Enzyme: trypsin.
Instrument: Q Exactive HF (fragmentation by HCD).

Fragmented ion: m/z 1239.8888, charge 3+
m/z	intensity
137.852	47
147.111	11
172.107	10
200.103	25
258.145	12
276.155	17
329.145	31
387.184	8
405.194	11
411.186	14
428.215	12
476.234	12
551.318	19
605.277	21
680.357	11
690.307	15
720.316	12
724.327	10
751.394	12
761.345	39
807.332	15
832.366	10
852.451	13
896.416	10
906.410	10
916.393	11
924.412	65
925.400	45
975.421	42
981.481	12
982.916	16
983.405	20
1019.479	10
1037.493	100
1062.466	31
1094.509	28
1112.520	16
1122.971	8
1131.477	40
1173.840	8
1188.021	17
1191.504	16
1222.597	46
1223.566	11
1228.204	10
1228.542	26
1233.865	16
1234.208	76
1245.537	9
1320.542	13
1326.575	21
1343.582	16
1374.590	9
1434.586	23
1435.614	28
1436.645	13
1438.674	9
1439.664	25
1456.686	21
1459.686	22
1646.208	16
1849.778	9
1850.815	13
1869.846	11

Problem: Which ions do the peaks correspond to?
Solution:
- 147.111: y1
- 172.107: a2
- 200.103: b2
- 258.145: y2-H2O
- 276.155: y2
- 329.145: b3
- 387.184: y3-H2O
- 405.194: y3
- 411.186: b4-NH3
- 428.215: b4
- 476.234: y4
- 605.277: y5
- 720.316: y6
- 724.327: b7-NH3
- 807.332: y7
- 832.366: y15^2+
- 916.393: y17-H2O^2+
- 925.400: y17^2+
- 975.421: y9
- 982.916: y18^2+
- 1062.466: y10
- 1122.971: y21-NH3^2+
- 1131.477: y21^2+
- 1188.021: y22^2+
- 1191.504: y11
- 1233.865: parent-H2O^3+
- 1234.208: parent-NH3^3+
- 1245.537: y23^2+
- 1320.542: y12
- 1326.575: b12-NH3
- 1434.586: y13
- 1438.674: b13-H2O
- 1439.664: b13-NH3
- 1456.686: b13
- 1849.778: y17
- 1850.815: b17-H2O

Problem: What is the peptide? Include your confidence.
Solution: {"QAEVANQETKEDLPAEN[Deamidated]GETKNEESPASDEAEEK": "near certain, 99%"}